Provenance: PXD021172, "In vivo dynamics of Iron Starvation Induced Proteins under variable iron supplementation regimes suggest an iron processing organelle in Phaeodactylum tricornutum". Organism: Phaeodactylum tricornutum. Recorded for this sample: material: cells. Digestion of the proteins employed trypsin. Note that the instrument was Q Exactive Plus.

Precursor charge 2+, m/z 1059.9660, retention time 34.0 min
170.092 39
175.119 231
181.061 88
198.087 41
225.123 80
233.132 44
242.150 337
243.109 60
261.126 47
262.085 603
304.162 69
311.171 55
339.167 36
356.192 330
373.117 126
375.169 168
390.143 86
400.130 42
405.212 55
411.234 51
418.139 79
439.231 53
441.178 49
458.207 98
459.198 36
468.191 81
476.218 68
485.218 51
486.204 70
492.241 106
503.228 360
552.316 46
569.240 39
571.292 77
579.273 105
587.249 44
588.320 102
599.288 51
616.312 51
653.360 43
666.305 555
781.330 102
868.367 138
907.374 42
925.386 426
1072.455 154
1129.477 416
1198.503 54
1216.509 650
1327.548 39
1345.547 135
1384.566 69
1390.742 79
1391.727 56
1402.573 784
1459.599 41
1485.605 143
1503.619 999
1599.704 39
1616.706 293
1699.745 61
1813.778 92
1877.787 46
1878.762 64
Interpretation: LQNM[Oxidation]ITGESGFGSDSSSTER (99%)
Mods: oxidation on M4; Monoisotopic mass: 2117.9171 Da; Protein's organism: Phaeodactylum tricornutum; Order not shown by the fragments: L1-Q2
Peak annotations:
175.119 → y1
225.123 → b2-NH3
233.132 → M[Oxidation]I-CO internal
242.150 → b2
243.109 → QN internal
261.126 → M[Oxidation]I internal
262.085 → NM[Oxidation] internal
304.162 → y2
339.167 → b3-NH3
356.192 → b3
375.169 → NM[Oxidation]I internal
390.143 → QNM[Oxidation] internal
405.212 → y3
439.231 → b4-CH4SO
476.218 → NM[Oxidation]IT internal
485.218 → b4-H2O
486.204 → b4-NH3
492.241 → y4
503.228 → b4
552.316 → b5-CH4SO
579.273 → y5
588.320 → a5
599.288 → b5-NH3
616.312 → b5
653.360 → b6-CH4SO
666.305 → y6
781.330 → y7
868.367 → y8
907.374 → y9-H2O
925.386 → y9
1072.455 → y10
1129.477 → y11
1198.503 → y12-H2O
1216.509 → y12
1327.548 → y13-H2O
1345.547 → y13
1384.566 → y14-H2O
1402.573 → y14
1485.605 → y15-H2O
1503.619 → y15
1616.706 → y16
1699.745 → y17-CH4SO
1813.778 → y18-CH4SO
1877.787 → y18